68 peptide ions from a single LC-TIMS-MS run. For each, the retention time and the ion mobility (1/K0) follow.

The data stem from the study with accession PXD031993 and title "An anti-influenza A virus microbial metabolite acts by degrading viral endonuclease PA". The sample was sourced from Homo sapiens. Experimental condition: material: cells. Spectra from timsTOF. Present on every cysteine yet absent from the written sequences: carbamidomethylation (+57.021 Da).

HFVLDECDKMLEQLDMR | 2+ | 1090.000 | 62.8 min | 1.231
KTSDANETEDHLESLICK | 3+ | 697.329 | 39.7 min | 0.921
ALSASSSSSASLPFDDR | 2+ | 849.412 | 45.0 min | 1.097
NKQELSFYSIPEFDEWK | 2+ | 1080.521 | 74.9 min | 1.211
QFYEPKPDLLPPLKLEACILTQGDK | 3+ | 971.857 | 78.4 min | 1.070
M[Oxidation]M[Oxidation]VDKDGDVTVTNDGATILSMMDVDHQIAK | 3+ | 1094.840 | 68.8 min | 1.252
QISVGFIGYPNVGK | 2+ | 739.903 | 62.6 min | 1.024
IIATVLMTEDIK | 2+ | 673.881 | 63.4 min | 1.012
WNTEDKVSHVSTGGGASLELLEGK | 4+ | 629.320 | 46.7 min | 0.955
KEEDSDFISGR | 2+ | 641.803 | 16.9 min | 0.927
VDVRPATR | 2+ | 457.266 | 8.1 min | 0.832
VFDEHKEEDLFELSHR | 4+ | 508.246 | 40.6 min | 0.815
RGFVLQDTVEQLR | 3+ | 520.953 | 50.8 min | 0.799
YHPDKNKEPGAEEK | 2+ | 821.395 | 6.8 min | 1.052
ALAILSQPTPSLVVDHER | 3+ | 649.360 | 59.6 min | 0.840
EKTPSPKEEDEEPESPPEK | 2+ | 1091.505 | 9.4 min | 1.177
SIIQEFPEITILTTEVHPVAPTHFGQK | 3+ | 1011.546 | 82.3 min | 1.184
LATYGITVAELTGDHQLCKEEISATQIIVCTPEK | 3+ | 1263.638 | 74.6 min | 1.277
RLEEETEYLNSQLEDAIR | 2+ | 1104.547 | 58.9 min | 1.234
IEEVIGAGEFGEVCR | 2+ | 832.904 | 53.4 min | 1.066
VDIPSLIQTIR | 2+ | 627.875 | 75.1 min | 0.947
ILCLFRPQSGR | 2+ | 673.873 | 42.5 min | 0.997
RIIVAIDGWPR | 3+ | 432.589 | 54.5 min | 0.769
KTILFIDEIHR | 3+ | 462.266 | 44.9 min | 0.779
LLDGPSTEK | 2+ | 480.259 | 15.4 min | 0.823
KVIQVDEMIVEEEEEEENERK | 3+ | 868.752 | 48.1 min | 1.094
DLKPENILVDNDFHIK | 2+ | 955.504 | 60.0 min | 1.158
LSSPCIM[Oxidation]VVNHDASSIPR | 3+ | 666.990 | 40.4 min | 0.885
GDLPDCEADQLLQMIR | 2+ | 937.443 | 81.6 min | 1.117
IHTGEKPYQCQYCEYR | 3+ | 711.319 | 16.4 min | 0.870
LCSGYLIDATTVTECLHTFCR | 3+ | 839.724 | 75.9 min | 1.033
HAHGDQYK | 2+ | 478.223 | 1.9 min | 0.843
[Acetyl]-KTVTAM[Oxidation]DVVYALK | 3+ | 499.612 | 58.1 min | 0.833
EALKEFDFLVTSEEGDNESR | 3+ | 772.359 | 64.4 min | 0.930
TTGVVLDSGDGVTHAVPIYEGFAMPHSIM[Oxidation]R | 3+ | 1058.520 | 67.3 min | 1.277
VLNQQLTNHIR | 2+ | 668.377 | 21.9 min | 0.987
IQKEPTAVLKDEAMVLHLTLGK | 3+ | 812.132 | 65.5 min | 1.058
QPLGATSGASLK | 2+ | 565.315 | 20.2 min | 0.907
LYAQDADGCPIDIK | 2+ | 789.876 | 40.5 min | 1.044
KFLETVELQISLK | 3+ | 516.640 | 63.7 min | 0.830
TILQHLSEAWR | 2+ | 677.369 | 53.1 min | 0.997
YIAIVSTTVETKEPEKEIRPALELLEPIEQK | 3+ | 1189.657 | 72.7 min | 1.255
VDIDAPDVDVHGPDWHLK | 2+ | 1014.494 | 52.7 min | 1.187
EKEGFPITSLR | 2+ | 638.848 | 39.1 min | 0.952
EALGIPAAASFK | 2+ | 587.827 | 52.8 min | 0.911
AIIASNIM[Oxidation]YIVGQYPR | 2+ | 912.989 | 70.1 min | 1.124
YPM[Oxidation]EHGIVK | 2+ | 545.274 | 12.2 min | 0.885
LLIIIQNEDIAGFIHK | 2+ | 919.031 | 77.9 min | 1.212
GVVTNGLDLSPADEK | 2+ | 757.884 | 45.6 min | 1.028
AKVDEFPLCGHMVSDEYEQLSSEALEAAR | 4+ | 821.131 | 73.5 min | 0.923
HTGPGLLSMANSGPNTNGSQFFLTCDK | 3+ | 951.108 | 67.4 min | 1.013
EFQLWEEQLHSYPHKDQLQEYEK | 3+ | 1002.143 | 51.2 min | 1.074
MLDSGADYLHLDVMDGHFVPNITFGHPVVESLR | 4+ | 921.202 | 81.3 min | 1.110
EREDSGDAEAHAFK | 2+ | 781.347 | 8.6 min | 1.037
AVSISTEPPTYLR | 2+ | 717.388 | 46.5 min | 1.001
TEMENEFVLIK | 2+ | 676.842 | 58.8 min | 0.980
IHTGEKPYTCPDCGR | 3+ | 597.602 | 8.9 min | 0.885
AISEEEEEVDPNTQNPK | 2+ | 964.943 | 21.6 min | 1.104
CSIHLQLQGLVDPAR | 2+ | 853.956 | 57.7 min | 1.125
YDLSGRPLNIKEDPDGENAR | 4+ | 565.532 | 32.7 min | 0.844
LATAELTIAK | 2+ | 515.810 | 19.5 min | 0.871
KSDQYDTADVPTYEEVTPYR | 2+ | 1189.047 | 43.4 min | 1.294
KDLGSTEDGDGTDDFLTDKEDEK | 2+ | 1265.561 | 29.6 min | 1.285
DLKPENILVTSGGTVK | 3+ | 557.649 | 47.1 min | 0.867
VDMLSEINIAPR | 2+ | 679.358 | 64.4 min | 0.969
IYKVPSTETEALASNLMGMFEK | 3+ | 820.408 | 82.9 min | 0.965
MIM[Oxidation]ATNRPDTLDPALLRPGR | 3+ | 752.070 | 45.1 min | 1.002
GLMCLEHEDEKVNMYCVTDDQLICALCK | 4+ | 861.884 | 70.8 min | 1.049